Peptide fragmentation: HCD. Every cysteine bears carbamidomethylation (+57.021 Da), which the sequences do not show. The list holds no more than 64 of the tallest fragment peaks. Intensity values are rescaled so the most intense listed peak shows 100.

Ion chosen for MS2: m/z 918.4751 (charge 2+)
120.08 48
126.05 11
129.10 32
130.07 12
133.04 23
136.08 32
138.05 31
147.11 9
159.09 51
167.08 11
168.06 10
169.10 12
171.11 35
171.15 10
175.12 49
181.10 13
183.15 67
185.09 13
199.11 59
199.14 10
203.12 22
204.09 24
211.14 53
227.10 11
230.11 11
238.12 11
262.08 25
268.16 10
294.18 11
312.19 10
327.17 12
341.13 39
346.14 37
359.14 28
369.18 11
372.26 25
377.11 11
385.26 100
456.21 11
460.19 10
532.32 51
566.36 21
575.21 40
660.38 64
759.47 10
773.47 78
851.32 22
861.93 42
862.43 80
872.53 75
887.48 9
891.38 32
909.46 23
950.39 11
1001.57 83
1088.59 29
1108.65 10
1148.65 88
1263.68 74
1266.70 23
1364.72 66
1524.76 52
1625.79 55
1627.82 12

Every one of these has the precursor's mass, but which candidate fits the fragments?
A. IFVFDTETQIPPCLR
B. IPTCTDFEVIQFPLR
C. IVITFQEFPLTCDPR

The answer is B. Matched b and y ions per candidate: 2 for A, 15 for B and 2 for C.

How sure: 0.99
Matched peaks: {"imm(F)": 120.08, "imm(C(cam))": 133.04, "int PT-CO": 171.11, "y(1)": 175.12, "int PT-H2O": 181.10, "a(2)": 183.15, "int PT": 199.11, "b(2)": 211.14, "int TC": 262.08, "b(3)-H2O": 294.18, "b(3)": 312.19, "int PTC-H2O": 341.13, "int PTC": 359.14, "int CTD": 377.11, "y(3)": 385.26, "int PTCT": 460.19, "y(4)": 532.32, "int PTCTD": 575.21, "y(5)": 660.38, "y(6)": 773.47, "y(14)^2": 861.93, "y(14)^2 M+1": 862.43, "y(7)": 872.53, "precursor-H2O^2": 909.46, "y(8)": 1001.57, "y(9)": 1148.65, "y(10)": 1263.68, "y(11)": 1364.72, "y(12)": 1524.76, "y(13)": 1625.79}